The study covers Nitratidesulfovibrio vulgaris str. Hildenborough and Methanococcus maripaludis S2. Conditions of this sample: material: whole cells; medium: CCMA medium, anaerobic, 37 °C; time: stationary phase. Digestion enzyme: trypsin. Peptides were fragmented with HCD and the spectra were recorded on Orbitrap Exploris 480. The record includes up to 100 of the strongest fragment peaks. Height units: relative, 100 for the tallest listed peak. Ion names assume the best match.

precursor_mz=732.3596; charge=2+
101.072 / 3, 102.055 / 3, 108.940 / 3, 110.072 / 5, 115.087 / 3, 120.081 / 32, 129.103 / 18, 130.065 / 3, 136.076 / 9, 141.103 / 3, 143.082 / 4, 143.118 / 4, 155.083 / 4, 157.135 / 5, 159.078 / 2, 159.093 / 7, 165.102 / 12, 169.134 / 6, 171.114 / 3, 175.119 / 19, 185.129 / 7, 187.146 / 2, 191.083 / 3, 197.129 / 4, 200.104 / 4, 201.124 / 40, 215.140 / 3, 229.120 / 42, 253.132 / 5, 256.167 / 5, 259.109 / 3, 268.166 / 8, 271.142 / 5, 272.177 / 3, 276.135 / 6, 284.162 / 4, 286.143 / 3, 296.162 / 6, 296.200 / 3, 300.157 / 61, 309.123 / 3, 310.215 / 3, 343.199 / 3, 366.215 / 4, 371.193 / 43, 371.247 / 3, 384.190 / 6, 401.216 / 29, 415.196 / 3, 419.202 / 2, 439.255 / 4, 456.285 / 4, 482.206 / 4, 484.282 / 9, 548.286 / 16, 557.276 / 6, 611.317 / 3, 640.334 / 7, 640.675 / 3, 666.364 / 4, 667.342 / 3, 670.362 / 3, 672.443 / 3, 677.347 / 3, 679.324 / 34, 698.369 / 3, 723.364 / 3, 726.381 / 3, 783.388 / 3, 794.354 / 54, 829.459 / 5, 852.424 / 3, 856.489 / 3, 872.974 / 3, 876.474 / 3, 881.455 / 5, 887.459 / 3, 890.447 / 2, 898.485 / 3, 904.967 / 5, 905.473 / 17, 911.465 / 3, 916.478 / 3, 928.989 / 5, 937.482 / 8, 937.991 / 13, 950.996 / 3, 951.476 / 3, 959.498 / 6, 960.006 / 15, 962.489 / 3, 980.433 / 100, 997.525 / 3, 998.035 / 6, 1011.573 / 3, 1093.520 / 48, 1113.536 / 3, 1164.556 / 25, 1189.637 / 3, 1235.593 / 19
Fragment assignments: 175.119 y1 | 401.216 y3 | 548.286 y4 | 679.324 y5 | 794.354 y6 | 980.433 y7 | 1093.520 y8 | 1164.556 y9 | 1235.593 y10 | 229.120 b2 | 300.157 b3 | 371.193 b4 | 484.282 b5 | 670.362 b6 | 384.190 y3-NH3 | 482.206 y7-NH3^2 | 201.124 a2 | 343.199 a4 | 456.285 a5 | 115.087 internal AA-CO | 143.082 internal AA | 157.135 internal LA-CO | 185.129 internal LA | 256.167 internal LAA | 415.196 internal LWD | 102.055 immonium E | 120.081 immonium F | 159.093 immonium W
Candidates:
* DLAALWDMFPER - confident, 99%
Molecular formula: C67H98N16O19S
Calculated monoisotopic mass: 1462.6915 Da
Precursor error: +9.0 ppm
Explained intensity: 65%
Bonds covered: 9 of 11
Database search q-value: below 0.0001
Taxon: Nitratidesulfovibrio vulgaris
Observed mass: 1462.705 Da
Residues the ladder does not order: D1-L2, P10-E11